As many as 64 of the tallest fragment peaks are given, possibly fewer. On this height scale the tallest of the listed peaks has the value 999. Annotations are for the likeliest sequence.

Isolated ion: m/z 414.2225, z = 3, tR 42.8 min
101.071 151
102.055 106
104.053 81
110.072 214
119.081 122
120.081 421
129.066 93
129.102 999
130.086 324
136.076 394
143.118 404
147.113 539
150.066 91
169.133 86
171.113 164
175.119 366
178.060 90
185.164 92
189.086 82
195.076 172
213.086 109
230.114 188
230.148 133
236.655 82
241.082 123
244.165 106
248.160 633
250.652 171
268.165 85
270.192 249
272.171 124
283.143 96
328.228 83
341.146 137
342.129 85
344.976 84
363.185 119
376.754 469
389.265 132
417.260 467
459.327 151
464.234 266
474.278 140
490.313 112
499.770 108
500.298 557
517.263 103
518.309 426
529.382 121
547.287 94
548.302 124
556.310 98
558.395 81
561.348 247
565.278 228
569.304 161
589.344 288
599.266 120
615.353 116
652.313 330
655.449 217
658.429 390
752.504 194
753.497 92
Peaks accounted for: 147.113 y1; 248.160 y2; 363.185 y3; 464.234 y4; 565.278 y5; 283.143 y5^2; 652.313 y6; 270.192 b2; 417.260 b3; 518.309 b4; 589.344 b5; 129.102 y1-18; 130.086 y1-17; 230.148 y2-18; 500.298 b4-18; 250.652 b4-18^2; 389.265 a3; 490.313 a4; 561.348 a5; 189.086 int. ST; 120.081 imm. F
Sequence: RLFTASTTDTK (99%)
PTMs: none; Molecular formula: C53H89N15O19; Calculated mass: 1239.6459 Da; Explained intensity: 51%; Precursor neutral mass: 1239.646 Da

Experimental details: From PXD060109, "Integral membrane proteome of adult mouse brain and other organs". The sample was prepared from Mus musculus. Sample conditions: genotype: wild type; material: spleen; extract: integral membrane fraction (carbonate-extracted); time: adult. The proteins had been digested by trypsin.